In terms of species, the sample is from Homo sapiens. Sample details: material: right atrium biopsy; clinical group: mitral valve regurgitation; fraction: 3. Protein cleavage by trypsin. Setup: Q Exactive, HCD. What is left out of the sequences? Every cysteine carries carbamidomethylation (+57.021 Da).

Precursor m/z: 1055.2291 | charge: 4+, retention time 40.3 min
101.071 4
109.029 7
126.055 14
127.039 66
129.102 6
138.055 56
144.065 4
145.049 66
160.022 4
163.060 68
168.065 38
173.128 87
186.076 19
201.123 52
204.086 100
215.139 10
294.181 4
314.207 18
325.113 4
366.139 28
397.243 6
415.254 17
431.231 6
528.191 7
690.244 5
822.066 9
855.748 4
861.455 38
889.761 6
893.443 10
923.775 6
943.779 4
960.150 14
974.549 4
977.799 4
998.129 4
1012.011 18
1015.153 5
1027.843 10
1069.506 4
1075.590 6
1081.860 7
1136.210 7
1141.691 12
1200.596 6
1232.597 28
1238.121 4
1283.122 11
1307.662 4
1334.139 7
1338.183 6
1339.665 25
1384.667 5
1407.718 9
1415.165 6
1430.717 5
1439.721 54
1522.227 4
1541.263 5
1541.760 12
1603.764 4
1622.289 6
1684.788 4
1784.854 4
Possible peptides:
1) TVLTPATNHM[+15.9949]GN[+1540.5285]VTFTIPANREFK isolated at M+2 | very likely
Modifications: oxidation on M10 and an N-glycan of composition HexNAc2Hex7 on N12
Molecular formula: C176H283N35O81S
Protein match: Complement C3 (C3, P01024)
Protein's organism: Homo sapiens
Residues whose order the peaks leave open: T1-V2, P5-F15, P18-E22, F23-K24
Ion assignments: 204.086 ox HexNAc; 173.128 a(2); 138.055 ox HexNAc fragment; 1439.721 Y1 2+; 201.123 b(2); 861.455 y(7); 168.065 ox HexNAc-2H2O; 366.139 ox HexHexNAc; 186.076 ox HexNAc-H2O; 314.207 b(3); 415.254 b(4); 960.150 Y1 3+; 1541.760 Y2 2+ isotope; 215.139 int(LT); 1027.843 Y2 3+; 1081.860 Y3 3+; 528.191 ox Hex2HexNAc; 1622.289 Y3 2+; 1075.590 y(9); 129.102 y(1)-H2O; 1338.183 Y0 2+; 397.243 b(4)-H2O; 431.231 y(7) 2+; 1541.263 Y2 2+; 294.181 y(2); 1238.121 y(22) 2+; 144.065 ox HexNAc fragment; 1684.788 b(16)-NH3; 974.549 y(8)